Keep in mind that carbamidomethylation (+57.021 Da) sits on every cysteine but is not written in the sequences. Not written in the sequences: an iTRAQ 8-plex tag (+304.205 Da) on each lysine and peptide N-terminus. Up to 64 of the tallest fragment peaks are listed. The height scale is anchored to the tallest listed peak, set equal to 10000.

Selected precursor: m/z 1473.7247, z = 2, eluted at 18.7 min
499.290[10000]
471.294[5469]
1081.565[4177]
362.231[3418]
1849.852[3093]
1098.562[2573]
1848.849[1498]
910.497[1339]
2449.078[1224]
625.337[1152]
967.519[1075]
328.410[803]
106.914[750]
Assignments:
499.290: b2
471.294: a2
1081.565: y13
362.231: b1
1098.562: b8
910.497: b6
625.337: y7
967.519: b7
Peptide call: GHP(+15.99)GLQGMP(+15.99)GPSGPSGDSGAAGIAGPAGPR
Chance of being right: 35%
Neutral mass: 2945.435 Da

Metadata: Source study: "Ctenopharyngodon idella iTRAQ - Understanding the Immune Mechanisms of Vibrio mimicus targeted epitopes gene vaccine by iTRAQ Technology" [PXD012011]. Sample species: Ctenopharyngodon idella. For digestion, trypsin was used. Measurements were performed with Q Exactive as the instrument.